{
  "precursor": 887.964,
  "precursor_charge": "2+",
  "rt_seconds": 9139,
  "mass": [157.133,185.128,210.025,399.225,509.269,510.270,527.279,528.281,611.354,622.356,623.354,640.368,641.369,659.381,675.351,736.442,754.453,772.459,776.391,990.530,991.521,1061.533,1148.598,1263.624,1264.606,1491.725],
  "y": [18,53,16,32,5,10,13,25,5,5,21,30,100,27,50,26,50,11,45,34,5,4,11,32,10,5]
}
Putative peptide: ALVDLDSATLTGPQM(+15.99)VK, 95%
Modified residues: oxidation on M15; Calculated monoisotopic mass: 1773.9183 Da; Intensity explained: 44%; Backbone bonds with an ion: 8 of 16; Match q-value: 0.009; Protein: Mannose/glucose ABC transporter, glucose-binding periplasmic protein (gtsA, Q88P38); Organism: Pseudomonas putida; Precursor neutral mass: 1773.913 Da
Peak annotations: 185.128 -> b2, 675.351 -> y6, 776.391 -> y7, 990.530 -> y9, 1263.624 -> y12, 399.225 -> b4, 157.133 -> a2, 1148.598 -> y11, 1491.725 -> y14, 611.354 -> y6-64

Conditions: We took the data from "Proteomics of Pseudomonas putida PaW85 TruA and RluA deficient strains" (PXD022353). The sample comes from Pseudomonas putida KT2440. Conditions of this sample: strain: PaW85 (KT2440 isogenic); material: whole cells; genotype: truA deletion; medium: M9 glucose + casamino acids; time: mid-log phase. Digest: trypsin. Tandem mass spectra were obtained on LTQ Orbitrap XL.